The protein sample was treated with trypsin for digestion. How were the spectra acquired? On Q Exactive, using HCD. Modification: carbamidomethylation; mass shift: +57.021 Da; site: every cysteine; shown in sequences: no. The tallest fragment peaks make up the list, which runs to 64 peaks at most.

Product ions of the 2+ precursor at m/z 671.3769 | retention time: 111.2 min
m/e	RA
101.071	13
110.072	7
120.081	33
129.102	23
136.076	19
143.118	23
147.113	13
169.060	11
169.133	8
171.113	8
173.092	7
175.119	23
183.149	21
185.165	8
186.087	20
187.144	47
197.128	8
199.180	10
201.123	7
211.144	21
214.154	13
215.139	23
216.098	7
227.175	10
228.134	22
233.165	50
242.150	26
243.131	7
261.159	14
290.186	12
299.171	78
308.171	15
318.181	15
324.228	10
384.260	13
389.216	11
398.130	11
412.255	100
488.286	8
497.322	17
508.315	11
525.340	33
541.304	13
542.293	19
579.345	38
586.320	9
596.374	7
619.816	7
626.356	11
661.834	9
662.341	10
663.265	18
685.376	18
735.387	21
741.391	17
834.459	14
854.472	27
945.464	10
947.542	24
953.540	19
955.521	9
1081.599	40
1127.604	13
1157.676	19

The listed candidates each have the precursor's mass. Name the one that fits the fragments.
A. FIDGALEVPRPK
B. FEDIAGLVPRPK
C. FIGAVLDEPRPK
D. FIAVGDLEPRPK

Final answer: C, FIGAVLDEPRPK. Ion types: b and y; matched: 5 for A, 2 for B, 12 for C and 8 for D.

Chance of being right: 0.99
Peak annotations:
  120.081 imm F
  129.102 y1-H2O+
  147.113 y1+
  228.134 internal GAV
  233.165 a2+
  242.150 internal IGA
  261.159 b2+
  290.186 a3+
  318.181 b3+
  389.216 b4+
  488.286 b5+
  497.322 y4+
  541.304 y10++
  626.356 y5+
  741.391 y6+
  854.472 y7+
  953.540 y8+
  1081.599 y10+